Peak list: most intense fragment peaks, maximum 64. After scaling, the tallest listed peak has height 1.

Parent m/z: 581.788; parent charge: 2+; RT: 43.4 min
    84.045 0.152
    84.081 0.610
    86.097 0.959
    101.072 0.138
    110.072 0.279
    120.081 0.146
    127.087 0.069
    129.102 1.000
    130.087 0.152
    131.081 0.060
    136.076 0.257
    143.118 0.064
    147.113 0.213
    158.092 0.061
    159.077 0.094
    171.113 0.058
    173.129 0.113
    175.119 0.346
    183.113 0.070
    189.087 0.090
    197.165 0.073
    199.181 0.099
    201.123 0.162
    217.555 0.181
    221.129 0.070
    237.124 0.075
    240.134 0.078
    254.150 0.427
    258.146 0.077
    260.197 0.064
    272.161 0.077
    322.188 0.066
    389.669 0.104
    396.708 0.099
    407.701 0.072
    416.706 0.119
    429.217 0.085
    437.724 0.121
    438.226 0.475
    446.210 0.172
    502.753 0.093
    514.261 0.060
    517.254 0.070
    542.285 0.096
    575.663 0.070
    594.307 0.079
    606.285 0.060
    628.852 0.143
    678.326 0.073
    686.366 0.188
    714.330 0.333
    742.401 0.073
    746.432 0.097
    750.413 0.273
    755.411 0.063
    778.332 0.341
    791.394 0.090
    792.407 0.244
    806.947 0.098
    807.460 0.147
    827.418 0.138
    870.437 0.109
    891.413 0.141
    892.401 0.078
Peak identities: y(1) +R (175.119), y(2) +F (322.188), y(4) +M[+15.9949]H (606.285), y(6) +GD (778.332), y(6)++ (389.669), y(7) +L (891.413), y(7)++ (446.210), y(8)++ +L (502.753), b(2) +AS (159.077), b(3) +L (272.161), y(1)-NH3 (158.092), y(4)-CH4SO (542.285), y(6)-CH4SO (714.330), y(7)-CH4SO (827.418), b(3)-H2O (254.150), a(2) (131.081), imm L/I (86.097), imm H (110.072), imm F (120.081)
Plausible peptides:
#1 ASLLGDM[+15.9949]HFR - confident, 99%
Modifications: oxidation on M7 | Share of listed intensity explained: 37% | Backbone bonds with an ion: 6 of 9 | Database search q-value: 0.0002 | Protein match: RNA-binding protein FXR2 (Fxr2, Q9WVR4) | Location: 191-200 | Observed mass: 1161.561 Da | Residues the ladder does not order: A1-S2, G5-D6, M7-H8

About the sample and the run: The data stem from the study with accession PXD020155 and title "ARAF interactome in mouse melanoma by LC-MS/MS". Species of origin: Mus musculus. The sample: strain: NRAS-mutated mouse melanoma cells; material: cultured melanoma cells; medium: HAM F-12 with 10% fetal bovine serum; extract: anti-ARAF immunoprecipitation, on-bead tryptic digest. Digestion of the proteins employed trypsin. Spectra were acquired by HCD fragmentation; the instrument was Q Exactive HF-X.